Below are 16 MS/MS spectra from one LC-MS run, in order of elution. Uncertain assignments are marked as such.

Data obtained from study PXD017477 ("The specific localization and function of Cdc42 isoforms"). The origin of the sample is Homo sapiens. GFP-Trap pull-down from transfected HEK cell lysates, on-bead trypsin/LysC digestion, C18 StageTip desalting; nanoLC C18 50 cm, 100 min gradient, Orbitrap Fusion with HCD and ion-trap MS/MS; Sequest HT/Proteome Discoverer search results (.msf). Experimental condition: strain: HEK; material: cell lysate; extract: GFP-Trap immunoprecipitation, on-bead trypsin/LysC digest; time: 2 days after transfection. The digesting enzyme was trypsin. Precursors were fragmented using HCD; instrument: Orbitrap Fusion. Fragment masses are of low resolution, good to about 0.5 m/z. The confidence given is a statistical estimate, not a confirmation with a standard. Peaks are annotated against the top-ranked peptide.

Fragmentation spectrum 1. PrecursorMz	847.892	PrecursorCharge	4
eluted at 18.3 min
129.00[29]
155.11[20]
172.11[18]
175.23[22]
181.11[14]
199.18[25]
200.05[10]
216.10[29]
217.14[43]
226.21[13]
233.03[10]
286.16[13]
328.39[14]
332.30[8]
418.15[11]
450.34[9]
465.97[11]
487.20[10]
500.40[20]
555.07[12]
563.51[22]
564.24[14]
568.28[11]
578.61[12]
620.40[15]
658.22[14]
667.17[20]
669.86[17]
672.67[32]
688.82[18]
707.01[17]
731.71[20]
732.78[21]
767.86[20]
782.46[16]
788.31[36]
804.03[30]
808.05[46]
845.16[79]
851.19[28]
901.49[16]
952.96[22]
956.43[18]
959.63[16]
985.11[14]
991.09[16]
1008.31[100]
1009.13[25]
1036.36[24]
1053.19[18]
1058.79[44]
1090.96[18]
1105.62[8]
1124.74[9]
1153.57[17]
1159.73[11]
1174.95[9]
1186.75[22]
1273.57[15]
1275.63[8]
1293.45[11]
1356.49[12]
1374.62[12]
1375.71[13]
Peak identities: 175.23 y1, 216.10 b2, 286.16 y2-NH3 or b3-NH3, 418.15 b4, 487.20 b5-H2O, 568.28 y4, 672.67 y18+++, 782.46 y6, 845.16 y15++, 851.19 b16++, 959.63 y17++, 1008.31 y18++, 1058.79 y19++ or y29+++, 1174.95 y21++, 1273.57 b12, 1356.49 b13-H2O, 1374.62 b13, 1375.71 y12
Best hit: TNSDSALHQSTMTPTQPESFSSGSQDVHQKR
Conf.: confident, 99%
Other possibilities: none in contention

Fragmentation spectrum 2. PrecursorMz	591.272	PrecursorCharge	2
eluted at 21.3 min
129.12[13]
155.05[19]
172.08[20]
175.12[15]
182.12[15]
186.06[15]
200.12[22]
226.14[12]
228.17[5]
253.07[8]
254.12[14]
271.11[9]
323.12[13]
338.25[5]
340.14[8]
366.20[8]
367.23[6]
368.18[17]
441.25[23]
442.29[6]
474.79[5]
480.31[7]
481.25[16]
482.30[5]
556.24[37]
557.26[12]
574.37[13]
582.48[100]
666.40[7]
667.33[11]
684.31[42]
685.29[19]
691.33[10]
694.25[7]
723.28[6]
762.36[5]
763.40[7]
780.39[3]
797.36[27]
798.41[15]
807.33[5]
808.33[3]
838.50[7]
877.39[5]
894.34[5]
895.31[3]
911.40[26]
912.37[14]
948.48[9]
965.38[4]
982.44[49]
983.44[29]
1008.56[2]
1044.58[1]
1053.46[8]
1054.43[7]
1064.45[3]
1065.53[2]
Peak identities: 172.08 a2, 175.12 y1, 182.12 b2-H2O, 200.12 b2, 253.07 b3-H2O, 254.12 b3-NH3, 271.11 b3, 338.25 y2, 368.18 b4-NH3, 441.25 y3, 442.29 y3 iso1, 480.31 b5-H2O, 481.25 b5-NH3, 482.30 b5-NH3 iso1, 556.24 y4, 557.26 y4 iso1, 582.48 precursor-H2O++, 666.40 y5-H2O, 667.33 y5-NH3, 684.31 y5, 685.29 y5 iso1, 723.28 b7-H2O, 780.39 y6-NH3, 797.36 y6, 798.41 y6 iso1, 894.34 y7-NH3, 895.31 y7-NH3 iso1, 911.40 y7, 912.37 y7 iso1, 965.38 y8-NH3, 982.44 y8, 983.44 y8 iso1, 1053.46 y9
Best hit: QAANLQDCYR
Conf.: probable, 90%
Other possibilities: none in contention

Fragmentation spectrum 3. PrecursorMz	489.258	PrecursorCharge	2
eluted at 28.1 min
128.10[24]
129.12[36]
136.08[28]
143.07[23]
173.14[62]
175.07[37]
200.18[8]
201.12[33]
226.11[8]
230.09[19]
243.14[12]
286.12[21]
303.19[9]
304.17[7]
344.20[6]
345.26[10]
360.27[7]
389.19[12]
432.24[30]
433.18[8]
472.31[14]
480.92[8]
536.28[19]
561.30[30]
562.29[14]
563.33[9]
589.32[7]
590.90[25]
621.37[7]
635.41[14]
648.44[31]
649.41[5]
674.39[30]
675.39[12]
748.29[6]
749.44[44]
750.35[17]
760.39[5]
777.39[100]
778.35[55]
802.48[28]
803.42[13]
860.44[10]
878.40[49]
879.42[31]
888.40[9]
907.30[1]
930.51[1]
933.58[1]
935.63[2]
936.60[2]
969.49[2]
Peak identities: 173.14 a2, 175.07 y1, 201.12 b2, 286.12 b3-H2O, 304.17 b3, 345.26 y3, 389.19 y7++ or a4, 432.24 y4, 433.18 y4 iso1, 561.30 y5, 562.29 y5 iso1, 674.39 y6, 675.39 y6 iso1, 760.39 y7-NH3, 777.39 y7, 778.35 y7 iso1, 803.42 b8, 860.44 y8-H2O, 878.40 y8, 879.42 y8 iso1
Best hit: VTCLESGLR
Conf.: probable, 90%
Other possibilities: none in contention

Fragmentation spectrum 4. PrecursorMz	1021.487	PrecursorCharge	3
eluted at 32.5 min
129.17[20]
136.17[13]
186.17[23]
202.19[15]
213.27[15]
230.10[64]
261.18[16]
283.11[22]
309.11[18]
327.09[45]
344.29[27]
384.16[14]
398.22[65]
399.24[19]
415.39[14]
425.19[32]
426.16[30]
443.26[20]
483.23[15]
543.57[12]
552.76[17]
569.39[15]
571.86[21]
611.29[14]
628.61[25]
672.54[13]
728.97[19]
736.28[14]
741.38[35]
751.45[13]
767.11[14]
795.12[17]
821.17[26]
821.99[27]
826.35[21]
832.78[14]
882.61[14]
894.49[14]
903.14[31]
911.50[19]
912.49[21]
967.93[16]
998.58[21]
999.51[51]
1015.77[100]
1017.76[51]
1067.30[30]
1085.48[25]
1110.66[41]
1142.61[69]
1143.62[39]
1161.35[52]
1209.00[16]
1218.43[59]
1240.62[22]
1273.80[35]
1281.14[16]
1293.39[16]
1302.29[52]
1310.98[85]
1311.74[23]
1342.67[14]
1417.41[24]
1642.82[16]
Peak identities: 129.17 y1-H2O, 136.17 immonium Y, 202.19 a2, 230.10 b2, 261.18 y2, 344.29 b3, 398.22 y3, 399.24 y3 iso1, 425.19 b4-H2O, 443.26 b4, 483.23 b5-NH3, 543.57 y10++, 571.86 y11++, 611.29 b6-NH3, 628.61 y12++, 728.97 y14++, 741.38 y6, 795.12 b16-H2O++, 826.35 b8-NH3, 903.14 y17++, 911.50 y8, 912.49 b9-H2O, 998.58 y9, 1015.77 precursor-H2O+++, 1017.76 y20++, 1067.30 y21++, 1085.48 y10, 1110.66 y22++, 1142.61 y11, 1143.62 y11 iso1, 1161.35 y23++, 1218.43 y24++, 1240.62 b13-H2O, 1310.98 y26++, 1342.67 y13, 1417.41 y28++
Best hit: QTNVGQNTSVSAAYGQNSLGSSGLSQQHNK
Conf.: confident, 99%
Other possibilities: none in contention

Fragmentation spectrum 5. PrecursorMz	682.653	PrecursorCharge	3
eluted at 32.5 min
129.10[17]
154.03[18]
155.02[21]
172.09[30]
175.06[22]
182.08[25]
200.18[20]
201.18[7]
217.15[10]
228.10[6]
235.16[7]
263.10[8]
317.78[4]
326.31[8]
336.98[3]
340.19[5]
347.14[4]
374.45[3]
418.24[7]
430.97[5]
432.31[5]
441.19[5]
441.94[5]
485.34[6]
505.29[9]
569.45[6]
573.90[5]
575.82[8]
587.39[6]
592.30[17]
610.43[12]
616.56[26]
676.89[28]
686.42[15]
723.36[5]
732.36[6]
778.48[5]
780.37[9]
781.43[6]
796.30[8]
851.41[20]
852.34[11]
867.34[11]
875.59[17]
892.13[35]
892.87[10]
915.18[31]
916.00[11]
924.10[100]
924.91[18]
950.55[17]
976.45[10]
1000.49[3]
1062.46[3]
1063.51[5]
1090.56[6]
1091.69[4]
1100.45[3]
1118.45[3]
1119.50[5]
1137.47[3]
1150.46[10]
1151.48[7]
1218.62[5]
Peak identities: nothing assigned
Best hit: no confident match

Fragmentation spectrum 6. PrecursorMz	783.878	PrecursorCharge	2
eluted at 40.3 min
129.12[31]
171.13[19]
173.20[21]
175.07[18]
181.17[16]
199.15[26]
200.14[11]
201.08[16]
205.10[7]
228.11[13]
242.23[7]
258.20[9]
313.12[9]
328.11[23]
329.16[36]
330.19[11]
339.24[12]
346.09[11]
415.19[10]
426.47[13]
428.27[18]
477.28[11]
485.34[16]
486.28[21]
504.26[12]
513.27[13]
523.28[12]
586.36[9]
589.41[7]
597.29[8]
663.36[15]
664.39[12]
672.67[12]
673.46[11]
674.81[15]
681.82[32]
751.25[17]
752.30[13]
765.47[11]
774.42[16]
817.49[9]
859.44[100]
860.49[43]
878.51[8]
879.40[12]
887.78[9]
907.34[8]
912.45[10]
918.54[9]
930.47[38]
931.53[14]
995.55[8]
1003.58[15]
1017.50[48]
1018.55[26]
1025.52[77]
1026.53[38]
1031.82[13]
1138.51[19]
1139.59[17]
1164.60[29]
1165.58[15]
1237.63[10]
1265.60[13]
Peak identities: 129.12 y1-H2O, 201.08 y2-NH3, 205.10 b2, 477.28 y5, 589.41 y6-NH3, 663.36 y7, 681.82 y14++, 859.44 y9, 860.49 y9 iso1, 912.45 y10-H2O, 930.47 y10, 931.53 y10 iso1, 1017.50 y11, 1018.55 y11 iso1, 1164.60 y12, 1165.58 y12 iso1, 1265.60 y13
Best hit: TCPTFSAPVGESATAK
Conf.: probable, 90%
Other possibilities: none in contention

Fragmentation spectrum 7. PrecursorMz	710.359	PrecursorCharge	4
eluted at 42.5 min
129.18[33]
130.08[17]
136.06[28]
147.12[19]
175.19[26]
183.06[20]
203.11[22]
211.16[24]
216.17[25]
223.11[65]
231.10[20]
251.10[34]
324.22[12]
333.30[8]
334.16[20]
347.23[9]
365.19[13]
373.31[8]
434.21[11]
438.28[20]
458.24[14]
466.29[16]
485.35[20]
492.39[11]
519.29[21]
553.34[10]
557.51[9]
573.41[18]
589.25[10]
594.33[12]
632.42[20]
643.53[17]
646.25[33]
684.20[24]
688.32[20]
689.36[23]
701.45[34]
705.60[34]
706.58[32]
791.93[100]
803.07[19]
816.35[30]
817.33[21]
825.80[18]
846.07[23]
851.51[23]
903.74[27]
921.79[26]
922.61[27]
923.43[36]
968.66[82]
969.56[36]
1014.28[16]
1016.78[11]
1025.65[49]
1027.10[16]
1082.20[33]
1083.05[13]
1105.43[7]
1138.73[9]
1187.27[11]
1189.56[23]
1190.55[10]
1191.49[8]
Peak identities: 136.06 immonium Y, 175.19 y1, 223.11 a2, 251.10 b2, 347.23 b3-H2O, 365.19 b3, 466.29 b4, 573.41 y12++, 632.42 y5, 646.25 y19+++, 684.20 y20+++, 689.36 y6, 791.93 y23+++, 803.07 b14-H2O++, 825.80 y24+++, 968.66 y19++, 1016.78 y11 or y20-H2O++, 1025.65 y20++, 1082.20 y21++, 1138.73 y22++, 1187.27 y23++
Best hit: SYNTPLLNPVQEHEAEGAAAGGTSIRR
Conf.: confident, 99%
Other possibilities: none in contention

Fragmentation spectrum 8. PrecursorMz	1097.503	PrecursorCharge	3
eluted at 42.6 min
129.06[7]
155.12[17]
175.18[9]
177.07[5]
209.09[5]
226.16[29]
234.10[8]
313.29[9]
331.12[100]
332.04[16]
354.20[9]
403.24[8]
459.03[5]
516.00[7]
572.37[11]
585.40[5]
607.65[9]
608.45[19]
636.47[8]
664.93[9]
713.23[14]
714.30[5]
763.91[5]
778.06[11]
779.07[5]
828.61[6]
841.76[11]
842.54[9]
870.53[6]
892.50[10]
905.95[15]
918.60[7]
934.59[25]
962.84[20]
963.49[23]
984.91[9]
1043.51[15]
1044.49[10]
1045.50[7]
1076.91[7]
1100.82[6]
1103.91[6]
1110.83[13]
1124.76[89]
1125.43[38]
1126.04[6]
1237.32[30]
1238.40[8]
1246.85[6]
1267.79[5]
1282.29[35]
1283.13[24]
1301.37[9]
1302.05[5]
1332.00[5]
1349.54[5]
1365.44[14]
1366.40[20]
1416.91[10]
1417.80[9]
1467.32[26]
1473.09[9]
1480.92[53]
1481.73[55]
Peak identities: 129.06 a1, 177.07 y2, 234.10 y3, 313.29 y4-H2O, 331.12 y4, 403.24 b3, 459.03 y5, 516.00 b8++, 572.37 b9++, 636.47 b11++, 664.93 b12++, 713.23 b13++, 778.06 b14++, 841.76 b15++, 870.53 b16++, 905.95 b17++, 934.59 b18++, 962.84 b19++, 1043.51 y10, 1044.49 y10 iso1, 1124.76 b22++, 1125.43 b9-H2O, 1237.32 b24++, 1301.37 b25++, 1349.54 y13-NH3, 1365.44 b26++, 1366.40 y13, 1416.91 b27++, 1480.92 b28++
Best hit: RMDEQRVDLAGGPEQGAGGPPEPQQQCQPGAS
Conf.: probable, 90%
Other possibilities: none in contention

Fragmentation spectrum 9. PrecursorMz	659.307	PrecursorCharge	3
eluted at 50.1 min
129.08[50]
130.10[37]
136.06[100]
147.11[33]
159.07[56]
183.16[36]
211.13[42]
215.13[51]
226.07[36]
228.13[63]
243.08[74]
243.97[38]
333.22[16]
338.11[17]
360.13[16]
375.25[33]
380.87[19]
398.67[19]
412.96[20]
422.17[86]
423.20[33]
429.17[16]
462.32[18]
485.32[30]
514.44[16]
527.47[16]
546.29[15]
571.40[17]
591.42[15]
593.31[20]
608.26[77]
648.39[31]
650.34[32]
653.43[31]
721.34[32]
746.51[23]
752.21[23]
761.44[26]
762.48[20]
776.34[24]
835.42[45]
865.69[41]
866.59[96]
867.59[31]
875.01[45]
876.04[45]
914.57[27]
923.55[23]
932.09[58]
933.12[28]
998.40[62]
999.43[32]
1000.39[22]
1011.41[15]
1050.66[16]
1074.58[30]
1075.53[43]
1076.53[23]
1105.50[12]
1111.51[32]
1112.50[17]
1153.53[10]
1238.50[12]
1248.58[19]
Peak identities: 136.06 immonium Y, 159.07 immonium W, 211.13 b2-NH3, 228.13 b2, 338.11 b3-H2O, 422.17 y4, 423.20 y4 iso1, 485.32 b4, 571.40 b9++, 608.26 y5, 653.43 precursor-H2O+++, 721.34 y6, 746.51 y12++, 835.42 y7, 875.01 y14++, 932.09 y15++, 998.40 y8, 999.43 y8 iso1, 1111.51 y9, 1112.50 y9 iso1, 1238.50 b10-NH3, 1248.58 y10
Best hit: LNQENEHIYNLWCSGR
Conf.: probable, 90%
Other possibilities: none in contention

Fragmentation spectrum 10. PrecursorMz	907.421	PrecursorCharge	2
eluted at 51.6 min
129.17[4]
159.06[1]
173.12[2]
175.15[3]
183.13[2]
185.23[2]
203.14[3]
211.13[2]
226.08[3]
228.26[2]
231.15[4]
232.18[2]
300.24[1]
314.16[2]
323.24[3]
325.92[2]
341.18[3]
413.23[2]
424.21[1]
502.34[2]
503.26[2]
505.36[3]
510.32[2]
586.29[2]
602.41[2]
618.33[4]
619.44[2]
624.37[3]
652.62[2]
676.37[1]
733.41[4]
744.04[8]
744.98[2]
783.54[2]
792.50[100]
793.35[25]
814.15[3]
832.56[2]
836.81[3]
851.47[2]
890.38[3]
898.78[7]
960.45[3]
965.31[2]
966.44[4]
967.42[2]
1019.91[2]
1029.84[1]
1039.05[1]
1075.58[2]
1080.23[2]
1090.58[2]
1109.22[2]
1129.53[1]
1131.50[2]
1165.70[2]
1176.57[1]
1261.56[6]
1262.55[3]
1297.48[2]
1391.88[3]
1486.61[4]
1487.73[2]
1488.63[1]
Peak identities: 175.15 y1, 203.14 a2, 231.15 b2, 505.36 y4, 618.33 y5, 619.44 y5 iso1, 733.41 y6, 744.04 y13++, 783.54 y14-H2O++, 792.50 y14++, 832.56 y7, 960.45 y8, 1075.58 y9, 1261.56 y11, 1262.55 y11 iso1, 1486.61 y13, 1487.73 y13 iso1
Best hit: TEPPQGEDQVDICNLR
Conf.: probable, 90%
Other possibilities: none in contention

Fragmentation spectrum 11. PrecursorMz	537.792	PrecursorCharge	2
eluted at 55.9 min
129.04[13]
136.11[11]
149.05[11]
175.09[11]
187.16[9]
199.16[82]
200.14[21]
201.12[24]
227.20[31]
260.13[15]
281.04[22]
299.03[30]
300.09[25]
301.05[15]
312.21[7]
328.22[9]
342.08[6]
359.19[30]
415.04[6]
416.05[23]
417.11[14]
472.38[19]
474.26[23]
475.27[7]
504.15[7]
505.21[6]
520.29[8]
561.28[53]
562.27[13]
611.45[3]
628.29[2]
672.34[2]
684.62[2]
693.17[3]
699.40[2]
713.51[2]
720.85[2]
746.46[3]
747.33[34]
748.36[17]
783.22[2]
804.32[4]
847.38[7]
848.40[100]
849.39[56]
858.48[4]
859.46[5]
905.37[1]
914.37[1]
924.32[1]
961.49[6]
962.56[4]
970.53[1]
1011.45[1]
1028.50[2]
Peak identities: 175.09 y1, 199.16 a2, 227.20 b2, 260.13 y2-H2O, 281.04 y5++, 328.22 b3, 359.19 y3-H2O, 472.38 y8-H2O++, 474.26 y4, 475.27 y4 iso1, 561.28 y5, 562.27 y5 iso1, 747.33 y6, 748.36 y6 iso1, 848.40 y7, 849.39 y7 iso1, 961.49 y8, 962.56 y8 iso1
Best hit: LITWSPVCR
Conf.: probable, 90%
Other possibilities: none in contention

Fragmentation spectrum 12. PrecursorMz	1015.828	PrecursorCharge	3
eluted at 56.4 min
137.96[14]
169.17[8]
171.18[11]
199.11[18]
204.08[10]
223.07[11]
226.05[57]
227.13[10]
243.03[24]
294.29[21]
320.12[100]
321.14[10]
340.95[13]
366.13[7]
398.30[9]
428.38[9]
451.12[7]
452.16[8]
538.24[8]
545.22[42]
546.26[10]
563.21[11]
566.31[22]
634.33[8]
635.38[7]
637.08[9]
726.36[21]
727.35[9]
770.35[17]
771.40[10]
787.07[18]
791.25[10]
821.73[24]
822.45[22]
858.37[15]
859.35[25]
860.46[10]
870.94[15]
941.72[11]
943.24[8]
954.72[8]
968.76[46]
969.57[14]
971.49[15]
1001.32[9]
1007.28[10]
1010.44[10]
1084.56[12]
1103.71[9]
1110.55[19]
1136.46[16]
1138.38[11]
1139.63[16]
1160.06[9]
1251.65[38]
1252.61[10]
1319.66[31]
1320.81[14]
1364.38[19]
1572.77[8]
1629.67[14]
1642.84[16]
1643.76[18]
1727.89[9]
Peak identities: 171.18 a2, 199.11 b2, 223.07 y2, 320.12 y3, 398.30 b4, 545.22 y5, 546.26 y5 iso1, 770.35 y7, 771.40 y7 iso1, 968.76 b20++, 1110.55 y11, 1136.46 b11, 1138.38 b24++, 1642.84 b17, 1643.76 b17 iso1
Best hit: TPAQLAGHMQTHLGGAAPPVPGDAPQPQPTC
Conf.: probable, 90%
Other possibilities: none in contention

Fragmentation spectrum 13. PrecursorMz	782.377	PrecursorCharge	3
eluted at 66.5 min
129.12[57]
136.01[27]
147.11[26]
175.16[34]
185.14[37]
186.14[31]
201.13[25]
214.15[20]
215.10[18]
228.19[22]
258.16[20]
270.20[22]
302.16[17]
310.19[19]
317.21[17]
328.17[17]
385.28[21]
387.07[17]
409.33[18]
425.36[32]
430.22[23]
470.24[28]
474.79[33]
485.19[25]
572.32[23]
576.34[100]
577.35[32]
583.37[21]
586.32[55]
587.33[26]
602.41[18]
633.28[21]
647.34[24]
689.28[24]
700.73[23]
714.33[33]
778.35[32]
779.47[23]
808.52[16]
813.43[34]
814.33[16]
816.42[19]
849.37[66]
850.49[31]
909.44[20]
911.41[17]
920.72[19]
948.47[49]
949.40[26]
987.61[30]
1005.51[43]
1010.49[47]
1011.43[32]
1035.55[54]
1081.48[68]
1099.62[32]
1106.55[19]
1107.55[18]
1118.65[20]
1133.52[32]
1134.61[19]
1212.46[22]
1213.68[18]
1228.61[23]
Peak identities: 136.01 immonium Y, 147.11 y1, 228.19 a2, 258.16 y2-NH3, 425.36 b8++, 474.79 b9++, 576.34 y5, 577.35 y5 iso1, 633.28 b12++, 647.34 y6, 778.35 b7, 849.37 b8, 850.49 b8 iso1, 909.44 y8, 948.47 b9, 949.40 b9 iso1, 1005.51 b10, 1010.49 y9, 1011.43 y9 iso1, 1081.48 y10, 1133.52 b11, 1134.61 b11 iso1, 1212.46 y11
Best hit: VRYAACNAVGQMATDFAPGFQK
Conf.: probable, 90%
Other possibilities: none in contention

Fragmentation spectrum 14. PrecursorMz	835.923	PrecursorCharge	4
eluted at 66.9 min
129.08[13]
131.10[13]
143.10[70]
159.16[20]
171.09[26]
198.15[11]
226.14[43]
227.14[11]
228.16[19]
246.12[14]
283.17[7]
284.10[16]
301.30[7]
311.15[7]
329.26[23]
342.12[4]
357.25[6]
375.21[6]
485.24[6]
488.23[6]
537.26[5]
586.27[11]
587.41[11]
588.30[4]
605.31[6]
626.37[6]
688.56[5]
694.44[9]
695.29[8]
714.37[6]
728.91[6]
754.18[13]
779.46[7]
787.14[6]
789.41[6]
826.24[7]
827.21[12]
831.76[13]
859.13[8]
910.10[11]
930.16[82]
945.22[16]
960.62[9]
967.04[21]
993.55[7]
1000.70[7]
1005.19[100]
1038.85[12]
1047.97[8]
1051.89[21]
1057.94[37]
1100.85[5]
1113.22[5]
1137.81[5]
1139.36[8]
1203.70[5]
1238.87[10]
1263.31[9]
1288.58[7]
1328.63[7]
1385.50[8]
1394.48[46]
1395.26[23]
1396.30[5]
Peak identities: 129.08 y1-H2O, 143.10 a2, 159.16 immonium W, 171.09 b2, 228.16 b3, 246.12 y2, 301.30 a4, 311.15 b4-H2O, 329.26 b4, 357.25 y3-H2O, 375.21 y3, 488.23 y4, 537.26 b6-NH3, 587.41 y5, 588.30 y5 iso1, 688.56 y12++, 831.76 precursor-H2O++++, 859.13 y23+++, 930.16 y25+++, 945.22 y17++, 1005.19 y27+++, 1038.85 y28+++, 1057.94 y29+++, 1139.36 y20++, 1238.87 y22++, 1394.48 y25++
Best hit: GIGTPQPDVAKDSWAAELENSSKENEVIEVK
Conf.: probable, 90%
Other possibilities: none in contention

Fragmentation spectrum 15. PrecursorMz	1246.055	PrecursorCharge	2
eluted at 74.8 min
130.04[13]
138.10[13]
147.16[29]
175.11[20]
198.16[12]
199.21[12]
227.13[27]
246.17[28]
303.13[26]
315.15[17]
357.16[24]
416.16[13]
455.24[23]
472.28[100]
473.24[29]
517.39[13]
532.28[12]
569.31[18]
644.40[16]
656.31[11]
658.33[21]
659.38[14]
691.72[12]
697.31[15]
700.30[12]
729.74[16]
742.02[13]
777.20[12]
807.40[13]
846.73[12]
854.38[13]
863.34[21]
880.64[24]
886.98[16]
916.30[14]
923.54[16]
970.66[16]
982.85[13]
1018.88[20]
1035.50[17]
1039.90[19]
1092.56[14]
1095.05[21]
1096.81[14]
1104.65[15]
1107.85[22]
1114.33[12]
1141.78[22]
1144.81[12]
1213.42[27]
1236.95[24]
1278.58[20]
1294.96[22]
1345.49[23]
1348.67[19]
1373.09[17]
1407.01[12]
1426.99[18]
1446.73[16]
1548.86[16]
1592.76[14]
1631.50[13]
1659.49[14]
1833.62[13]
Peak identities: 130.04 y1-NH3, 147.16 y1, 246.17 y2, 303.13 b2, 357.16 y3-H2O, 416.16 b3, 455.24 b4-H2O or y4-NH3, 472.28 y4, 473.24 b4, 532.28 a5, 658.33 y6, 916.30 y8, 1095.05 y21++, 1236.95 precursor-H2O++, 1446.73 b14
Best hit: [+42.0106]-MELGSCLEGGREAAEEEGEPEVK
Conf.: probable, 90%
Other possibilities: none in contention

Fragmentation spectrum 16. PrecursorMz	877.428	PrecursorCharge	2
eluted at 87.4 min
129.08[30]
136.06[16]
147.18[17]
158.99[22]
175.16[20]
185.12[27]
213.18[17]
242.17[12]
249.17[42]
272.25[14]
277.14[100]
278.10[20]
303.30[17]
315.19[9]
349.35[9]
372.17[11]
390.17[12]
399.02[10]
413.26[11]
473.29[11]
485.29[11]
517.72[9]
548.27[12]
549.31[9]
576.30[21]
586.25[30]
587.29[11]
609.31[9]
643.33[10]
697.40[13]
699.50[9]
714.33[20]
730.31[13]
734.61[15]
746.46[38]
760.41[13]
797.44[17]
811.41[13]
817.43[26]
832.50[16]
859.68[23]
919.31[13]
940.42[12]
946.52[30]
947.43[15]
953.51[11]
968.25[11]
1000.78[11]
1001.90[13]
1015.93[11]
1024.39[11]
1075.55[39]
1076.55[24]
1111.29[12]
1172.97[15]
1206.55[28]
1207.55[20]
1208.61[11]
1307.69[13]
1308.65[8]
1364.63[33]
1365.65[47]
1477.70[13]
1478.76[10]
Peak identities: 129.08 y1-H2O, 147.18 y1, 249.17 a2, 277.14 b2, 303.30 y3, 372.17 b3-H2O, 390.17 b3, 473.29 y5, 548.27 b5, 576.30 y6, 746.46 y8, 817.43 y9, 919.31 b8-H2O, 946.52 y10, 947.43 y10 iso1, 1075.55 y11, 1076.55 y11 iso1, 1206.55 y12, 1207.55 y12 iso1, 1307.69 y13, 1308.65 y13 iso1, 1364.63 y14, 1477.70 y15, 1478.76 y15 iso1
Best hit: FEIGTMEEAGICGLGVK
Conf.: probable, 90%
Other possibilities: none in contention